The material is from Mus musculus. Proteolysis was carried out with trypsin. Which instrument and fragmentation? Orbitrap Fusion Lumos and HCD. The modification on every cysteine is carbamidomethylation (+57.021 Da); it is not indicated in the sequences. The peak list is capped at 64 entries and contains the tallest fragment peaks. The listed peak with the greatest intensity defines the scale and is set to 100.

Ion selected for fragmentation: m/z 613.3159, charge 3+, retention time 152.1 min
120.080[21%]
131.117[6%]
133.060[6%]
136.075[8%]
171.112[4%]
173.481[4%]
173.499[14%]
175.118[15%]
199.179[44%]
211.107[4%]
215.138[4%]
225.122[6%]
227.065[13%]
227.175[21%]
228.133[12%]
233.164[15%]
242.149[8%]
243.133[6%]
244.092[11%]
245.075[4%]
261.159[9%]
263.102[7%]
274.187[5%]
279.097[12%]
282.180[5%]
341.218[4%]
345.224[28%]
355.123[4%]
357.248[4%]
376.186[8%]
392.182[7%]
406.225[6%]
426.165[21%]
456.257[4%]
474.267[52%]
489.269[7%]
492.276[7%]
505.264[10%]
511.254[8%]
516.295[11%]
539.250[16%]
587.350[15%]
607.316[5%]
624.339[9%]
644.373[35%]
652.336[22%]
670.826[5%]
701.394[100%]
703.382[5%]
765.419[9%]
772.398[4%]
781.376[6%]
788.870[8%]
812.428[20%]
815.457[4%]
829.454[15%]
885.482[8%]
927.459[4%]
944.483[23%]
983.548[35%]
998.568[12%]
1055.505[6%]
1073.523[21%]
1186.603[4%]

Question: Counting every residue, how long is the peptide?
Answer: Peptide length = 16 residues.

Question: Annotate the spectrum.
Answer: y_1 at 175.12, y_2 at 274.19, y_3 at 345.22, y_4 at 474.27, y_5 at 587.35, y_6 at 644.37, y_7 at 701.39, y_8 at 829.45, y_9 at 944.48, y_10 at 1073.52, y_11 at 1186.60, b_2 at 227.18, b_4 at 505.26, b_5 at 652.34, b_6 at 765.42, y_4-H2O at 456.26, y_8-NH3 at 812.43, y_8-H2O²⁺ at 406.23, y_9-NH3 at 927.46, y_10-H2O at 1055.51, a_2 at 199.18, a_5 at 624.34, p-H2O³⁺ at 607.32, internal-GL at 171.11, internal-IE-CO at 215.14, internal-IE-H2O at 225.12, internal-ED-H2O at 227.07, internal-GGL at 228.13, internal-FI-CO at 233.16, internal-IE at 243.13, internal-DQ at 244.09, internal-ED at 245.08, internal-FI at 261.16, internal-DF at 263.10, internal-YD at 279.10, internal-DFI at 376.19, internal-IYD at 392.18, internal-YDF at 426.17, internal-IYDF at 539.25, immonium F at 120.08, immonium Y at 136.08

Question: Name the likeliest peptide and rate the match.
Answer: LIYDFIEDQGGLEAVR, 99%

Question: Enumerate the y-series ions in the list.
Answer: y1, y2, y3, y4, y5, y6, y7, y8, y9, y10 and y11.